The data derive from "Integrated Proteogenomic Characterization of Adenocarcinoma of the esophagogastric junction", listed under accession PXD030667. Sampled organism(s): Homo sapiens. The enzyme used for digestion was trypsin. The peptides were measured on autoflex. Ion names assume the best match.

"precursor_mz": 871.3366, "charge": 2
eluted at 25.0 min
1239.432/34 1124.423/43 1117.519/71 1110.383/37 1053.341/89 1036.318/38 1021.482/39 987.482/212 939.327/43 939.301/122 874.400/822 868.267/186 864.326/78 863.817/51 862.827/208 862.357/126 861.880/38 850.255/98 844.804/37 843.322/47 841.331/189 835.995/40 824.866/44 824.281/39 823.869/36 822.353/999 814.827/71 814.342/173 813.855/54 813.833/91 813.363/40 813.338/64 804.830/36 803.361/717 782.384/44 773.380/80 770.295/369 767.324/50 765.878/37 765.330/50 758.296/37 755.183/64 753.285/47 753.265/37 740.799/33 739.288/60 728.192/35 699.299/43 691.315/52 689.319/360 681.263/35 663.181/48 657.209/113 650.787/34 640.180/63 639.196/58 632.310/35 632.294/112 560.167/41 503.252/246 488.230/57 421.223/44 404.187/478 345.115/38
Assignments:
404.187 → y(4)
503.252 → y(5) +V
632.294 → y(6) +E
689.319 → y(7) +G
803.361 → y(8) +N
874.400 → y(9) +A
987.482 → y(10) +L
755.183 → b(7)
868.267 → b(8) +L
939.301 → b(9) +A
1053.341 → b(10) +N
1110.383 → b(11) +G
1239.432 → b(12) +E
650.787 → y(13)-H3PO4++
765.330 → y(15)-H3PO4++
657.209 → b(7)-H3PO4
770.295 → b(8)-H3PO4
850.255 → b(8)-H2O
841.331 → b(9)-H3PO4
1036.318 → b(10)-NH3
822.353 → p-H3PO4++
862.827 → p-NH3++
Plausible peptides:
* GGNDS(ph)DELANGEVGGDR - 99%
Theoretical neutral mass: 1740.6588 Da
Precursor error: -0.1 ppm
Explained intensity: 71%
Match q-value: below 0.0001
From protein: Transport and Golgi organization protein 1 homolog (MIA3, Q5JRA6)
Position in protein: 1427-1443
Taxon: Homo sapiens